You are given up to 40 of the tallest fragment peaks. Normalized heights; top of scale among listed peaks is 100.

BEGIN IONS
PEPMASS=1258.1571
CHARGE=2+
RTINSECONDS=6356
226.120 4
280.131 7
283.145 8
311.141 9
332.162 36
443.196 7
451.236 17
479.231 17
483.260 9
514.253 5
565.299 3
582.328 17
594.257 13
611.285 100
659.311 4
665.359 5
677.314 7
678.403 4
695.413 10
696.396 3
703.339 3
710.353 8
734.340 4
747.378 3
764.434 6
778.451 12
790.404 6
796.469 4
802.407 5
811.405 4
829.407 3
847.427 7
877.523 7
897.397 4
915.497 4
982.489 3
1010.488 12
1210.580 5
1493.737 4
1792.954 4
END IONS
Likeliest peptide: EIAEAYLGYPVTNAVITVPAYFN, 90%
PTMs: none
Elemental formula: C119H175N25O35
Mass error: +12.5 ppm
Explained intensity: 72%
Backbone bonds with an ion: 10 of 22
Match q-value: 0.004
Protein: Heat shock 70 kDa protein 1A (HSPA1A, P0DMV8)
Protein positions: 129-151
Species: Homo sapiens
Neutral mass: 2514.300 Da
Cleavage: one end was not made by the enzyme
Residues the ladder does not order: E1-A5, P10-I16, P19-A20, F22-N23
Ion assignments:
ion	m/z
y2	280.131
y3	443.196
y5	611.285
y6	710.353
y7	811.405
b5	514.253
b6	677.314
b7	790.404
b8	847.427
b9	1010.488
y5-NH3	594.257
b6-H2O	659.311
b8-H2O	829.407
a9	982.489
int. YF-CO	283.145
int. YF	311.141
int. PAY	332.162
int. PAYF	479.231
int. PVTNA	483.260
int. PVTNAV	582.328

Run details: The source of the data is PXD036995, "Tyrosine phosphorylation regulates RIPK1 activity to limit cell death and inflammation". Source organism: Homo sapiens. Conditions of this sample: strain: HEK293T; material: cells; genotype: overexpression of Flag-tagged human RIPK1; treatment: anti-Flag pull-down of Flag-RIPK1; extract: anti-Flag immunoprecipitate, in-gel tryptic digest. Cleaved with trypsin. Measured on Orbitrap Fusion (HCD).